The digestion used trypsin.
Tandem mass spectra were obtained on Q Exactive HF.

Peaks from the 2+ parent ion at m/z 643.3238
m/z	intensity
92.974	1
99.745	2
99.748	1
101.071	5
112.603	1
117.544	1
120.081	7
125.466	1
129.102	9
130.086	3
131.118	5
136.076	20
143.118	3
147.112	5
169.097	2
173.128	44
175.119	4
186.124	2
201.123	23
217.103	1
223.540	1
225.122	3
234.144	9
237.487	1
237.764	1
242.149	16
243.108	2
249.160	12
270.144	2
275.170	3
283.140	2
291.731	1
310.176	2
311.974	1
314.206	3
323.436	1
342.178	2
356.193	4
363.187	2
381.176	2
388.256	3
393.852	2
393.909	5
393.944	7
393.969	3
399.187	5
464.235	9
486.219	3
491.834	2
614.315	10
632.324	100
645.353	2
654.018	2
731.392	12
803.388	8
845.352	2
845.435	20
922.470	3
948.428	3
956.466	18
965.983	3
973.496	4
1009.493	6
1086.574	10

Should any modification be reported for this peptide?
No, nothing to report.

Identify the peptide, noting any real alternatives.
LYSNYEQLGAK
Chance of being right: 0.99

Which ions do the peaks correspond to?
* 201.123 = y2-NH3
* 136.076 = Imm-Y
* 249.160 = a2
* 129.102 = y1-H2O
* 1009.493 = y9
* 147.112 = y1
* 101.071 = Imm-Q
* 130.086 = y1-NH3
* 388.256 = y4
* 922.470 = y8
* 275.170 = y3
* 645.353 = y6